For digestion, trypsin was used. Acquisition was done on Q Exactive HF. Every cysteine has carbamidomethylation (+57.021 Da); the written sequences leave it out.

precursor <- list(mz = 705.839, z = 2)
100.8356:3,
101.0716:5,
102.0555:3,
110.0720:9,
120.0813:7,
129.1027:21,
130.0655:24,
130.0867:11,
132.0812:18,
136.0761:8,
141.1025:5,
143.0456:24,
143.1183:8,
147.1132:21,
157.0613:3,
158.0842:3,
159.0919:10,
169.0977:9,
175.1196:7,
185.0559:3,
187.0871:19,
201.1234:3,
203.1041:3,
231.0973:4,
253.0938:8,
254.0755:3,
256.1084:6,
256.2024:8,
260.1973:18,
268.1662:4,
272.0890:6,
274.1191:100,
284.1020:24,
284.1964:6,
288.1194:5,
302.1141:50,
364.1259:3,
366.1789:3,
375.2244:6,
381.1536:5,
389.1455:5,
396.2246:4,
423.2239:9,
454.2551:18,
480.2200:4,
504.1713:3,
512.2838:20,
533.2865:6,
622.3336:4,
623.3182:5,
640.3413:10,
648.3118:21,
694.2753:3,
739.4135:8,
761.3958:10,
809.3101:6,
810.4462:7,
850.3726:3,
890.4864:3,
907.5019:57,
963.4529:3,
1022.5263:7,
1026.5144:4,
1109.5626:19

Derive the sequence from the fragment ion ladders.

For the precursor at m/z 705.839 in charge state 2+, the neutral mass is 1409.663 Da.

The y ladder begins at 19.018 (water plus a proton) and is read from the C-terminus:
y1 147.1132: +128.0954 = K
y2 260.1973: +113.0841 = L/I
y3 375.2244: +115.0271 = D
y4 512.2838: +137.0594 = H
y5 640.3413: +128.0575 = Q
y6 739.4135: +99.0722 = V
y7 810.4462: +71.0327 = A
y8 907.5019: +97.0557 = P
y9 1022.5263: +115.0244 = D
y10 1109.5626: +87.0363 = S
From the final y ion to the full peptide (MH+): 301.11 = perhaps D + W (order unknown)

b fragments, read from the N-terminus, starting with one proton (1.007):
b2 302.1141: +301.1068 = perhaps D + W (order unknown)
b3 389.1455: +87.0314 = S
b4 504.1713: +115.0258 = D

Sequence with mass gaps: (301.1068 Da)SDPAVQHDLK. I and L are not distinguished.

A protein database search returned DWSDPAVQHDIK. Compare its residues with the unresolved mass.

The gap of 301.1068 is DW, calculated 301.106.
Its calculated mass is 1409.658 Da, and the precursor gives 1409.663.

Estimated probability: 99%
What each peak is: 147.1132 -> y1; 260.1973 -> y2; 375.2244 -> y3; 512.2838 -> y4; 640.3413 -> y5; 739.4135 -> y6; 810.4462 -> y7; 907.5019 -> y8; 454.2551 -> y8^2; 1022.5263 -> y9; 1109.5626 -> y10; 302.1141 -> b2; 389.1455 -> b3; 504.1713 -> b4; 129.1027 -> y1-H2O; 130.0867 -> y1-NH3; 622.3336 -> y5-H2O; 623.3182 -> y5-NH3; 284.1020 -> b2-H2O; 274.1191 -> a2; 141.1025 -> internal PA-CO; 169.0977 -> internal PA; 253.0938 -> internal HD; 268.1662 -> internal PAV; 366.1789 -> internal HDI; 381.1536 -> internal QHD; 396.2246 -> internal PAVQ; 480.2200 -> internal VQHD; 533.2865 -> internal PAVQH; 648.3118 -> internal PAVQHD; 101.0716 -> Q immonium; 110.0720 -> H immonium; 159.0919 -> W immonium